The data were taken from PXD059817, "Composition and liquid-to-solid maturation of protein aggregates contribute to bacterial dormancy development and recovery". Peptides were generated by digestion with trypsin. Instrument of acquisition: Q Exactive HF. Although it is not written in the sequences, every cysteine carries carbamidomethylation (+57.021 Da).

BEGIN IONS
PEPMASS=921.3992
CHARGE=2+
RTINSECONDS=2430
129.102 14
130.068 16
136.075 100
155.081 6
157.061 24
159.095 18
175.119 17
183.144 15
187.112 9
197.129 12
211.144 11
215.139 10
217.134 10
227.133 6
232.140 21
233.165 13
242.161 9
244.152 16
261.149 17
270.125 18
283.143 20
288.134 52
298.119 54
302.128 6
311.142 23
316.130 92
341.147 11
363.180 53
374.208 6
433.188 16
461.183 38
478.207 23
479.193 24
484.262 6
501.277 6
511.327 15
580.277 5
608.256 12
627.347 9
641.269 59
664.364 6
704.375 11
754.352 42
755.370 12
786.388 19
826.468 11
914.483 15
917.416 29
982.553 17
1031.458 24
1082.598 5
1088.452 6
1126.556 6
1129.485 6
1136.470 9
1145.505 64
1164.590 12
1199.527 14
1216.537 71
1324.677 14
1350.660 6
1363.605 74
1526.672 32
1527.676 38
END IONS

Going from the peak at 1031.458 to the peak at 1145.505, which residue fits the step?
A residue mass of 114.043, that of asparagine (N), matches the observed gap of 114.047.

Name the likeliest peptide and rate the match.
EWYFANNYIYDMGR 0.99

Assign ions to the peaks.
175.119 (y1), 232.140 (y2), 363.180 (y3), 478.207 (y4), 641.269 (y5), 754.352 (y6), 917.416 (y7), 1031.458 (y8), 1145.505 (y9), 1216.537 (y10), 1363.605 (y11), 1526.672 (y12), 316.130 (b2), 479.193 (b3), 1088.452 (b8), 298.119 (b2-H2O), 461.183 (b3-H2O), 288.134 (a2), 136.075 (immonium Y), 1527.676 (y12 13C)

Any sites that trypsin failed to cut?
Zero missed sites.